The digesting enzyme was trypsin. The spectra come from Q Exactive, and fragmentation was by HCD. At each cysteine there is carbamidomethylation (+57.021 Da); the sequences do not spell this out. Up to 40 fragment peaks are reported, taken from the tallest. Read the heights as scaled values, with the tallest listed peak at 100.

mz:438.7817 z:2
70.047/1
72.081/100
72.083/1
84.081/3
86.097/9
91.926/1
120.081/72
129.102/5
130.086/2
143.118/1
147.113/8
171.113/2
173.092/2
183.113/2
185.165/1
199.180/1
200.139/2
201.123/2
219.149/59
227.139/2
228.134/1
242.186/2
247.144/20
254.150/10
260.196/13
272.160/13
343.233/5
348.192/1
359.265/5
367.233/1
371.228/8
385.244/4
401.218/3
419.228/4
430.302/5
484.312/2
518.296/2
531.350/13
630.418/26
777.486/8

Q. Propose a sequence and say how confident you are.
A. VFVTAVLK
Certainty: high

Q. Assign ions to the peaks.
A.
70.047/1 n/a
72.081/100 immonium V
72.083/1 n/a
84.081/3 immonium K-NH3
86.097/9 immonium L/I
91.926/1 n/a
120.081/72 immonium F
129.102/5 y1-H2O
130.086/2 y1-NH3
143.118/1 int(AV-CO)
147.113/8 y1
171.113/2 int(AV)
173.092/2 int(TA)
183.113/2 int(VT-H2O)
185.165/1 n/a
199.180/1 n/a
200.139/2 n/a
201.123/2 int(VT)
219.149/59 a2
227.139/2 n/a
228.134/1 n/a
242.186/2 y2-H2O
247.144/20 b2
254.150/10 int(VTA-H2O)
260.196/13 y2
272.160/13 int(VTA)
343.233/5 n/a
348.192/1 int(FVT)
359.265/5 y3
367.233/1 n/a
371.228/8 int(VTAV)
385.244/4 int(TAVL)
401.218/3 n/a
419.228/4 int(FVTA)
430.302/5 y4
484.312/2 n/a
518.296/2 b5
531.350/13 y5
630.418/26 y6
777.486/8 y7

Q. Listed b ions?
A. b2 and b5.

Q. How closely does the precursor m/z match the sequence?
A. The calculated m/z is 438.7813, so the error is +0.9 ppm.

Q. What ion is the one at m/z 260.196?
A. At m/z 260.196 the ion is y2, which denotes the last 2 residues (LK), charge 1+.